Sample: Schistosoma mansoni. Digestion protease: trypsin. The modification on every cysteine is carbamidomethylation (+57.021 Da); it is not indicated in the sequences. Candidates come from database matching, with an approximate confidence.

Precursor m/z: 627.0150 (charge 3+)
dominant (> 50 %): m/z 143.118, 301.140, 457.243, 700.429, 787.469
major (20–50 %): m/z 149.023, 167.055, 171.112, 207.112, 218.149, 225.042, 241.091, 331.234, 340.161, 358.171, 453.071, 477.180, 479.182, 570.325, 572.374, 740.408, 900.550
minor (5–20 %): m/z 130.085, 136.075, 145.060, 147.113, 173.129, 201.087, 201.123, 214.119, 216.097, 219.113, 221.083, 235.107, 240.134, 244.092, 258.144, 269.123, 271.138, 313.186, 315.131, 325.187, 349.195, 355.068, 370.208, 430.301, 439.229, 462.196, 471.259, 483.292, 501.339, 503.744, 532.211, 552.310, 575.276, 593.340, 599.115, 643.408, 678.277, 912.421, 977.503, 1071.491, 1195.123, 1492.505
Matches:
- GLSFAENFLLSGAAAVIAK	near certain
Formula: C87H139N21O25 | Error: -1.0 ppm | Matched intensity: 40%
Ions assigned:
mz,ion
147.113,y1
218.149,y2
331.234,y3
430.301,y4
501.339,y5
572.374,y6
643.408,y7
700.429,y8
787.469,y9
900.550,y10
171.112,b2
258.144,b3
130.085,y1-NH3
201.123,y2-NH3
240.134,b3-H2O
143.118,a2
214.119,internal-AAA
216.097,internal-SGA
271.138,internal-GAAA
313.186,internal-AAAV
315.131,internal-AEN
462.196,internal-FAEN